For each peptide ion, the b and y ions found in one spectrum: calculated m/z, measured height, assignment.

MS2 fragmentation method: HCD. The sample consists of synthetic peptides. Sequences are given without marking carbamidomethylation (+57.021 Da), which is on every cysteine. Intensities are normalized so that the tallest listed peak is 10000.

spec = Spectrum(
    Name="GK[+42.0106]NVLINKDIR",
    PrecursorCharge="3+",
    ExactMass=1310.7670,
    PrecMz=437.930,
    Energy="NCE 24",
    data={175.119: (100, "y1"), 228.134: (2200, "b2"), 266.166: (100, "y4^2"), 288.203: (1000, "y2"), 323.188: (600, "y5^2"), 342.177: (400, "b3"), 379.730: (700, "y6^2"), 403.230: (500, "y3"), 436.272: (2300, "y7^2"), 441.246: (600, "b4"), 485.806: (1300, "y8^2"), 531.325: (500, "y4"), 542.827: (10000, "y9^2"), 554.330: (400, "b5"), 645.368: (1500, "y5"), 758.452: (1000, "y6"), 871.536: (1000, "y7")}
)

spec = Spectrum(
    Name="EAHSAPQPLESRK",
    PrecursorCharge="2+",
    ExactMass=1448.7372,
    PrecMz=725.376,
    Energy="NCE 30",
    data={338.146: (2812, "b3"), 390.246: (1094, "y3"), 425.178: (1406, "b4"), 496.215: (2500, "b5"), 519.289: (469, "y4"), 625.336: (4062, "y11^2"), 652.323: (781, "b12^2"), 660.855: (781, "y12^2"), 721.326: (469, "b7"), 729.425: (2031, "y6"), 857.484: (312, "y7"), 954.537: (10000, "y8"), 1025.574: (2812, "y9"), 1060.506: (469, "b10"), 1112.606: (3906, "y10")}
)

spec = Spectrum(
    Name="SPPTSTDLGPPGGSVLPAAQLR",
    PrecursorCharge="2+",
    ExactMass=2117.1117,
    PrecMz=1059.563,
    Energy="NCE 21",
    data={175.119: (600, "y1"), 288.203: (600, "y2"), 416.262: (1100, "y3"), 631.864: (1000, "y13^2"), 655.389: (6602, "y6"), 686.299: (2200, "b7"), 716.917: (600, "y15^2"), 768.473: (1000, "y7"), 799.383: (4600, "b8"), 856.405: (7100, "b9"), 953.457: (800, "b10"), 967.521: (6099, "y20^2"), 1011.595: (1000, "y10"), 1016.047: (1200, "y21^2"), 1165.669: (1200, "y12"), 1262.722: (10000, "y13"), 1319.743: (8398, "y14"), 1432.827: (1700, "y15"), 1463.738: (5200, "b16"), 1547.854: (1400, "y16"), 1830.923: (900, "b20"), 1934.034: (900, "y20"), 1944.007: (1200, "b21")}
)

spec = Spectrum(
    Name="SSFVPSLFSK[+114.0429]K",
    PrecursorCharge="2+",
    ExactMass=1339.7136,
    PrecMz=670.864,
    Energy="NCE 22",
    data={322.140: (2800, "b3"), 421.208: (3201, "b4"), 460.764: (1600, "y7^2"), 476.283: (200, "y3"), 510.298: (400, "y8^2"), 518.261: (100, "b5"), 583.832: (400, "y9^2"), 623.351: (400, "y4"), 736.435: (100, "y5"), 823.467: (200, "y6"), 920.520: (10000, "y7"), 1019.588: (500, "y8"), 1166.657: (100, "y9")}
)

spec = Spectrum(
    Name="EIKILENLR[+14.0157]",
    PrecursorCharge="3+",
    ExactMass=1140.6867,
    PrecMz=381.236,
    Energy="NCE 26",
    data={189.135: (3501, "y1"), 208.634: (200, "y3^2"), 243.134: (400, "b2"), 302.219: (3401, "y2"), 329.698: (200, "y5^2"), 371.229: (100, "b3"), 416.262: (10000, "y3"), 450.287: (1500, "y7^2"), 484.313: (700, "b4"), 545.304: (5898, "y4"), 597.397: (100, "b5"), 658.388: (1300, "y5"), 771.472: (600, "y6")}
)

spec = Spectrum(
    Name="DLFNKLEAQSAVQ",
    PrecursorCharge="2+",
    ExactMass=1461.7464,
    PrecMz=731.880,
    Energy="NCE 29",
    data={147.076: (10000, "y1"), 229.118: (2000, "b2"), 246.145: (5801, "y2"), 317.182: (400, "y3"), 376.187: (600, "b3"), 404.214: (1000, "y4"), 466.248: (400, "b8^2"), 490.230: (400, "b4"), 530.277: (1000, "b9^2"), 532.273: (300, "y5"), 573.793: (1700, "b10^2"), 603.310: (500, "y6"), 609.312: (300, "b11^2"), 618.325: (600, "b5"), 731.409: (1500, "b6"), 860.451: (2000, "b7"), 931.488: (1200, "b8"), 973.531: (200, "y9"), 1059.547: (700, "b9"), 1087.574: (200, "y10"), 1146.579: (300, "b10"), 1217.616: (1300, "b11"), 1316.684: (700, "b12")}
)